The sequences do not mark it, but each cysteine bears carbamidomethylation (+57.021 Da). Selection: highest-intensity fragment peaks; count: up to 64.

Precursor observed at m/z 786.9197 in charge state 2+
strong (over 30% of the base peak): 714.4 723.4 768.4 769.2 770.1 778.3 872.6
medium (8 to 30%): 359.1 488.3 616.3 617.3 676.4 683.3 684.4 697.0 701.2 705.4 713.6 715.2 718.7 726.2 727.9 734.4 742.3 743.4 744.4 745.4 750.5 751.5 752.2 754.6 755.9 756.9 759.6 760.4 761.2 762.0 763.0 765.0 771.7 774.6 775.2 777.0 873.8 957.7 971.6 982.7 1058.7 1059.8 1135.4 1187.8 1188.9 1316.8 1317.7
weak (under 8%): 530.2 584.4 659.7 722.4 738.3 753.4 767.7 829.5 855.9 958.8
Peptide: KQEESVQKQEAIR
Conf.: very high, 99%
Modifications: none | Theoretical neutral mass: 1571.8267 Da | Precursor mass error: -1.2 ppm | Explained intensity: 35% | Protein match: ATPase family AAA domain-containing protein 3A (Atad3a, Q925I1) | Measured neutral mass: 1571.825 Da | Residues the ladder does not order: K1-Q2, A11-R13
Interpreted peaks: prec-H2O++ (778.3), y(7) (872.6), y(5) (616.3), y(6) (744.4), y(9) (1058.7), y(10) (1187.8), y(11) (1316.8), y(9) iso1 (1059.8), y(6) iso1 (745.4), b(6)-NH3 (684.4), y(11) iso1 (1317.7), b(6) (701.2), y(4) (488.3), y(10) iso1 (1188.9), y(8) (971.6), y(3) (359.1), b(8) (957.7), b(6)-H2O (683.3), y(5) iso1 (617.3), y(9)++ (530.2), b(5)-H2O (584.4), b(7) (829.5)

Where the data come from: Species of origin: Mus musculus. Experimental condition: strain: Neuro2A; material: cells; extract: anti-FLAG immunoprecipitate, SDS-PAGE separated. Protease used: trypsin. Acquisition instrument: LTQ Orbitrap. MS2 resolution: low (0.5 m/z tolerance).